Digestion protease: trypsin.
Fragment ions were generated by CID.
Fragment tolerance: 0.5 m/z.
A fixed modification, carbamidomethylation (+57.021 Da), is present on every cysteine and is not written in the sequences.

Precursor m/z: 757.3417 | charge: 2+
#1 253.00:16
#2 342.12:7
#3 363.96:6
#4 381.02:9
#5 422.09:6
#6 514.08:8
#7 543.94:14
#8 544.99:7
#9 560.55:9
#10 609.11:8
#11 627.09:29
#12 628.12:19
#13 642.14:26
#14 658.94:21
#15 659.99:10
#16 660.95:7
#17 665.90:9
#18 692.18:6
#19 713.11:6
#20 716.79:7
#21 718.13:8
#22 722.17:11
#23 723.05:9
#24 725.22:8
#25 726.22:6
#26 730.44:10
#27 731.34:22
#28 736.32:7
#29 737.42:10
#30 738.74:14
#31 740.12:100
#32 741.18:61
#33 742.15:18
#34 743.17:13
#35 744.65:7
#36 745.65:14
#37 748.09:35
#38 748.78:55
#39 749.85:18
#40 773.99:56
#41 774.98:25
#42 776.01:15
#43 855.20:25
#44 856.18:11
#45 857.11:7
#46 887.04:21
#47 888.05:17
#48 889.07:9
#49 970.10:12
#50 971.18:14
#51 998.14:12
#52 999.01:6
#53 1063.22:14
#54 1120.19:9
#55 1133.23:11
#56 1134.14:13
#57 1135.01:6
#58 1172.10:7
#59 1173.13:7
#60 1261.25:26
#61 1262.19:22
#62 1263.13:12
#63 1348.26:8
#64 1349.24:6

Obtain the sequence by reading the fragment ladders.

From precursor m/z 757.3417 and charge 2+, the neutral mass comes to 1512.669 Da.

y ions, from the C-terminus, starting at water plus a proton (19.018):
y2 253.00: +233.98 = a gap consistent with A + Y, or F + S, or H + P, or M(+15.99) + S
y4 543.94: +290.94 = a gap consistent with C(+57.02) + M, or K/Q + Y
y5 658.94: +115.00 = D
y6 773.99: +115.05 = D
y7 887.04: +113.05 = L/I
y(n) 1172.10: +285.06 = a gap consistent with E + R, or V + W
Gap from the last y ion to MH+: 341.58 = a gap (residues unknown)

b series (read from the N-terminus; start 1.007, a proton):
b(n) 342.12: +341.11 = a gap (residues unknown)
b(n) 514.08: +171.96 = a gap consistent with A + T, or D + G
b(n) 627.09: +113.01 = L/I
b(n) 740.12: +113.03 = L/I
b(n) 855.20: +115.08 = D
b(n) 970.10: +114.90 = D
b(n) 1133.23: +163.13 = Y
b(n) 1261.25: +128.02 = K/Q
b(n) 1348.26: +87.01 = S
Gap from the last b ion to MH+ - H2O: 147.41 = possibly F, or M(+15.99)

Together the steps give [341.11][171.96]LLDDY(K/Q)S[147.41], with each open stretch written as its mass. L is written for L/I.

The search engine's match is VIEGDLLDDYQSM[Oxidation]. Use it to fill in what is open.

341.11 = VIE (calculated 341.195)
171.96 = GD (calculated 172.048)
147.41 = M[Oxidation] (calculated 147.035)
Calculated mass 1512.665 Da; observed 1512.669 Da.

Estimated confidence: 0.99
Fragment assignments: {"y2": 253.00, "b3": 342.12, "y3-NH3": 363.96, "y3 or b4-H2O": 381.02, "b5": 514.08, "y4": 543.94, "b6-H2O": 609.11, "b6": 627.09, "y5": 658.94, "y5 M+1": 659.99, "b7-H2O": 722.17, "b7": 740.12, "b7 M+1": 741.18, "parent-H2O^2": 748.09, "y6": 773.99, "y6 M+1": 774.98, "b8": 855.20, "b8 M+1": 856.18, "y7": 887.04, "b9": 970.10, "b10": 1133.23, "y10": 1172.10, "b11": 1261.25, "b11 M+1": 1262.19, "b12": 1348.26, "b12 M+1": 1349.24}